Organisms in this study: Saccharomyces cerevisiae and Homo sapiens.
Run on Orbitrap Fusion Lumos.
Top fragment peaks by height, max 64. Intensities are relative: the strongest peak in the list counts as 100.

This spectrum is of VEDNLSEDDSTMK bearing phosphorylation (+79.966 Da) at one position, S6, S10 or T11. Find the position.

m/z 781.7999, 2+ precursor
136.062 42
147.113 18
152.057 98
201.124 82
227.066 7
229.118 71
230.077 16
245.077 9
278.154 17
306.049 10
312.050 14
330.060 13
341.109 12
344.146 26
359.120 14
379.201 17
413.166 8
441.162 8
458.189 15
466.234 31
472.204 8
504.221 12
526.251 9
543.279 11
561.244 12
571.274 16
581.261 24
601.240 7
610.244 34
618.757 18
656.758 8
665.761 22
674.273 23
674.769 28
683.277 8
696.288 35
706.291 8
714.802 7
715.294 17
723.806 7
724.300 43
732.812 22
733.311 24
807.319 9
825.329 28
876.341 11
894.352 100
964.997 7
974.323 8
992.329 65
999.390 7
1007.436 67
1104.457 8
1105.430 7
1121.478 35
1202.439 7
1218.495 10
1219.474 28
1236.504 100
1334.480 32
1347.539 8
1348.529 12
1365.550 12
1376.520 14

It sits on S6: VEDNLS(+79.97)EDDSTMK. For y4+ at 466.234, y6+ at 696.288 and y7+ at 825.329, S6 gives a match and placement on S10 gives none. The site that agrees with y4+ at 466.234, y6+ at 696.288 and y7+ at 825.329 is S6 and not T11.

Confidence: confident
Peaks accounted for:
147.113,y1+
278.154,y2+
379.201,y3+
466.234,y4+
581.261,y5+
696.288,y6+
825.329,y7+
413.166,y7++
992.329,y8+
1334.480,y11+
229.118,b2+
344.146,b3+
458.189,b4+
571.274,b5+
807.319,y7-H2O+
894.352,y8-H3PO4+
974.323,y8-H2O+
1007.436,y9-H3PO4+
504.221,y9-H3PO4++
1121.478,y10-H3PO4+
1202.439,y10-NH3+
561.244,y10-H3PO4++
1236.504,y11-H3PO4+
618.757,y11-H3PO4++
1365.550,y12-H3PO4+
683.277,y12-H3PO4++
441.162,b4-NH3+
999.390,b9-H3PO4+
201.124,a2+
543.279,a5+
732.812,p-H3PO4++
227.066,int ED-H2O
230.077,int DN
245.077,int ED
341.109,int EDN-H2O
359.120,int EDN
472.204,int EDNL
733.311,p-H3PO4++ iso1